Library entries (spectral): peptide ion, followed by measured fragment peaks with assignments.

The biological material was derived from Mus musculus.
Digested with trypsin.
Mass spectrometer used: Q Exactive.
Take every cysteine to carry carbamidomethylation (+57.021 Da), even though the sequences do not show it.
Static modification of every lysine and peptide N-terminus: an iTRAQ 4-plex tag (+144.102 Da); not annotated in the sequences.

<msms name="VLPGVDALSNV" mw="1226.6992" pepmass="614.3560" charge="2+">
<mz>110.0710 120.0810 136.0760 145.1080 152.0710 155.0810 173.0920 175.1190 183.1130 186.1240 198.0760 201.1230 202.0820 215.1030 216.1820 232.1290 244.1770 254.1500 256.1290 291.2140 302.1350 305.7050 323.1710 351.1650 357.2620 363.2190 369.1760 388.2670 412.2180 440.2140 464.2640 482.2610 511.3360 525.3030 553.2980 582.4090 610.4040 725.4320 796.4690 1083.5840</mz>
<intensity>671 1342 598 1088 555 528 589 667 457 532 1531 526 2155 2083 466 1440 1711 1032 2375 1047 580 708 549 601 6079 1421 3699 748 574 2196 457 700 4575 657 884 766 2798 10000 7012 804</intensity>
<ion>"" "" "" "cleaved tag" "" "internal PG" "" "" "internal LS-H2O" "" "" "internal LS" "internal SN" "y2-NH3+" "a1+" "y2+" "b1+" "internal PGV" "" "" "y3-NH3+" "" "" "" "b2+" "" "internal PGVD" "" "" "internal PGVDA" "" "" "b4+" "" "internal PGVDAL" "a5+" "b5+" "b6+" "b7+" ""</ion>
</msms>
Assignment confidence: 0.99